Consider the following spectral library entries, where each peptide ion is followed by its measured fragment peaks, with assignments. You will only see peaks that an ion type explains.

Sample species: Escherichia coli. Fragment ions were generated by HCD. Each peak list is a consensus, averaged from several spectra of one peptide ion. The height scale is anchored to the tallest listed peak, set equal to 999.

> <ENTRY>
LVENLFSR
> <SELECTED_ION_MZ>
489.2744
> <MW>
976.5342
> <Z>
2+
#ProductMz,Abund,label
72.082,515,immonium V
84.045,63,immonium E-H2O
86.097,999,immonium L/I
102.055,63,immonium E
112.087,19,immonium R-NH3
120.081,287,immonium F
158.093,27,y1-NH3
175.119,147,y1
185.165,790,a2
200.140,21,internal-NL-CO
201.123,56,internal-VE-CO
213.160,224,b2
226.083,20,internal-EN-H2O
228.135,20,internal-NL
229.118,43,internal-VE
244.093,56,internal-EN
245.126,43,y2-NH3
262.151,81,y2
339.167,25,internal-ENL-H2O
342.200,17,b3
357.177,38,internal-ENL
392.194,33,y3-NH3
409.220,136,y3
522.304,73,y4
619.322,22,y5-NH3
636.347,202,y5
747.379,64,y6-H2O
748.368,46,y6-NH3
765.390,611,y6
864.458,111,y7
Posterior probability: 99%

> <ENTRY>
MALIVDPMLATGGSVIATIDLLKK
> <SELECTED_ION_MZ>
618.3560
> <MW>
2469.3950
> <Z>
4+
#ProductMz,Abund,label
173.092,75,internal-AT
175.090,328,a2
201.106,86,internal-PM-CO
203.085,508,b2
229.100,140,internal-PM
275.208,168,y2
298.213,80,internal-ALI
301.151,96,internal-GGSV
303.130,73,internal-TGGS
316.169,565,b3
342.185,98,internal-PML
344.128,96,internal-DPM
388.293,91,y3
401.259,125,a4
429.255,222,b4
501.378,146,y4
507.833,70,y9^2
528.325,123,b5
616.404,194,y5
625.338,139,b6-H2O
629.394,77,y12^2
643.349,346,b6
657.904,247,y13^2
708.428,311,y14^2
729.488,167,y6
734.941,143,y15-H2O^2
743.946,292,y15^2
791.484,112,y16-H2O^2
800.492,148,y16^2
830.536,479,y7
871.441,368,b8
883.564,68,y8-H2O
901.573,999,y8
905.531,99,y18-H2O^2
914.536,68,y18^2
1014.657,816,y9
1113.727,183,y10
1200.759,88,y11
1257.781,83,y12
1314.802,162,y13
1415.849,90,y14
Posterior probability: 99%

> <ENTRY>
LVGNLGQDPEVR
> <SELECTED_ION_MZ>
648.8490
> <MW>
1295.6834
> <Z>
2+
#ProductMz,Abund,label
172.070,123,internal-GN
175.118,174,y1
185.163,684,a2
200.138,60,internal-NL-CO
213.158,270,b2
228.133,46,internal-NL
270.182,50,b3
271.139,83,internal-VGN
274.186,189,y2
356.227,78,a4
367.195,51,b4-NH3
384.222,123,b4
414.193,23,internal-LGQD
469.313,47,a5
483.254,51,y4-NH3
497.307,54,b5
500.280,999,y4
583.791,20,y11-NH3^2
597.294,24,y5-H2O
615.305,134,y5
743.365,126,y6
783.362,44,y7-NH3
800.384,843,y7
913.465,206,y8
1027.507,91,y9
1067.503,93,y10-NH3
1084.529,652,y10
Posterior probability: 99%

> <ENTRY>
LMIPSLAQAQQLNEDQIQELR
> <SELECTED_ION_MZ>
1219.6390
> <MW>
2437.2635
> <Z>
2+
#ProductMz,Abund,label
175.119,539,y1
183.149,89,internal-IP-CO
185.092,320,internal-PS
185.128,100,internal-LA
201.124,107,internal-SL
211.144,105,internal-IP
217.137,691,a2
228.134,117,internal-LN
245.132,999,b2
288.203,483,y2
313.189,189,internal-LAQ
358.215,136,b3
369.214,524,internal-PSLA
417.246,288,y3
497.272,407,internal-PSLAQ
524.290,173,b5-H2O
542.301,188,b5
545.304,575,y4
568.311,269,internal-PSLAQA
658.389,242,y5
786.448,744,y6
901.475,384,y7
1030.516,289,y8
1032.525,288,y18-NH3^2
1041.036,527,y18^2
1144.559,881,y9
1257.644,646,y10
1368.680,216,y11-NH3
1385.701,519,y11
1496.740,270,y12-NH3
1513.764,539,y12
1584.803,878,y13
1695.837,224,y14-NH3
1712.857,470,y14
1783.897,525,y15
2081.072,355,y18
Posterior probability: 99%